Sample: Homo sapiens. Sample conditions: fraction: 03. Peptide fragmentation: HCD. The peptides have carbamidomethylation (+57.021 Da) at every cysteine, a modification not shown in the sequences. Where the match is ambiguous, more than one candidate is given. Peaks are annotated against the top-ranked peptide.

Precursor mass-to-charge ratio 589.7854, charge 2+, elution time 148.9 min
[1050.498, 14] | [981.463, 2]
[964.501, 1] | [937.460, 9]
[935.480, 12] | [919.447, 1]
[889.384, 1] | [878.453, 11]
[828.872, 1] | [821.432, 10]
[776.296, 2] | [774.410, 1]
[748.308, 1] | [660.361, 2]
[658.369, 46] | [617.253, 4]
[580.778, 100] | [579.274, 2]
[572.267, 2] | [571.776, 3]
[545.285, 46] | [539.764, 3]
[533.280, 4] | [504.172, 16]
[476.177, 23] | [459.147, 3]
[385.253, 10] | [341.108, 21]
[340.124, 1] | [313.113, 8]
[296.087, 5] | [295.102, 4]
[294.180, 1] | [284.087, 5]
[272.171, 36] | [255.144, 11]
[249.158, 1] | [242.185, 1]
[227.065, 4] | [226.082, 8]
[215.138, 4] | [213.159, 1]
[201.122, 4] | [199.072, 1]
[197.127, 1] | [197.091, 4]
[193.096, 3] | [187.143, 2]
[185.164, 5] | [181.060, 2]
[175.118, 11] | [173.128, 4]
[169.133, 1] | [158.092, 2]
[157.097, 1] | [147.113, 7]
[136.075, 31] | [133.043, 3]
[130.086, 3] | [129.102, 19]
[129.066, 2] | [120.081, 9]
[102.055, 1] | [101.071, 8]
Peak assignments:
175.118 y1
272.171 y2
385.253 y3
545.285 y4
658.369 y5
821.432 y6
878.453 y7
935.480 y8
1050.498 y9
158.092 y1-NH3
255.144 y2-NH3
226.082 b2-H2O
227.065 b2-NH3
284.087 b3-NH3
340.124 b4-H2O
341.108 b4-NH3
504.172 b5-NH3
617.253 b6-NH3
776.296 b7-H2O
889.384 b8-H2O
101.071 a1
580.778 prec-H2O^2
133.043 imm C(cam)
136.075 imm Y
Top candidate: QN[Deamidated]GGYLCIPR (prob. 0.99)
Modified residues: deamidation on N2 | Theoretical neutral mass: 1177.5550 Da | Protein match: Fibulin-5 (FBLN5, Q9UBX5) | Protein positions: 62-71 | Species: Homo sapiens | Neutral mass: 1177.556 Da | Residues the ladder does not order: none